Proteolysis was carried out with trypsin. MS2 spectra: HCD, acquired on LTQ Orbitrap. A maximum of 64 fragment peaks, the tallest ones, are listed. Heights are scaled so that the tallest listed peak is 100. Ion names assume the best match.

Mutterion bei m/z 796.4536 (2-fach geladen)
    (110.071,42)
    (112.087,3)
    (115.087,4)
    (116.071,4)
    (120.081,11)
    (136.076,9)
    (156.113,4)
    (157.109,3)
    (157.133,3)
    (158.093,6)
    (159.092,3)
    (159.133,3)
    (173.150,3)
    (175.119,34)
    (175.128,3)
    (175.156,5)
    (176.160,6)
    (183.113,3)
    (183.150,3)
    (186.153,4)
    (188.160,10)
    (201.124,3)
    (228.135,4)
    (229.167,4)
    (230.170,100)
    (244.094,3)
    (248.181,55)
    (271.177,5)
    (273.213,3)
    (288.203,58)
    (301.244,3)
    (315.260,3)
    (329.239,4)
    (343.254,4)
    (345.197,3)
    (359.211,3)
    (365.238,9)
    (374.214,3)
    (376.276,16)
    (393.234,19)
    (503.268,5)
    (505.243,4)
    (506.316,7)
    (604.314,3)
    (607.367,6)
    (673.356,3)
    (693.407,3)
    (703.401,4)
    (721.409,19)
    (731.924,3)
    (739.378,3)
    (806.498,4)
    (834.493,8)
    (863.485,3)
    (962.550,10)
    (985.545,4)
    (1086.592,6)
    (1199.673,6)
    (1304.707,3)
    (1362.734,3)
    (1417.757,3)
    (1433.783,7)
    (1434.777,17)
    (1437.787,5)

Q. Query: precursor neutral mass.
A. Evaluating 2 × (m/z − 1.00728) gives 1590.893 Da.

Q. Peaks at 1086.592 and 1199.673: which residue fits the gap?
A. The step is 113.081; leucine or isoleucine (L/I) has residue mass 113.084 and matches it.

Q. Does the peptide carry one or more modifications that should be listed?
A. Yes, as follows: a TMT 6/10/11-plex tag on the N-terminus.

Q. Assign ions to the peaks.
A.
| m/z | ion |
|---|---|
| 112.087 | imm R-NH3 |
| 136.076 | imm Y |
| 157.109 | y1-H2O |
| 158.093 | y1-NH3 |
| 175.119 | y1 |
| 230.170 | tag ion |
| 271.177 | y2-NH3 |
| 288.203 | y2 |
| 365.238 | a1 |
| 393.234 | b1 |
| 506.316 | b2 |
| 607.367 | b3 |
| 703.401 | b4-H2O |
| 721.409 | b4 |
| 806.498 | a5 |
| 834.493 | b5 |
| 962.550 | b6 |
| 985.545 | y8 |
| 1086.592 | y9 |
| 1199.673 | y10 |
| 1304.707 | b9 |

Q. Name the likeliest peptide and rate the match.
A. [TMT6plex]-YLTNLQVQDLR
Match confidence: 0.99

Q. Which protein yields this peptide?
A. Testis-specific Y-encoded-like protein 2 (TSPYL2, Q9H2G4), residues 290 to 300.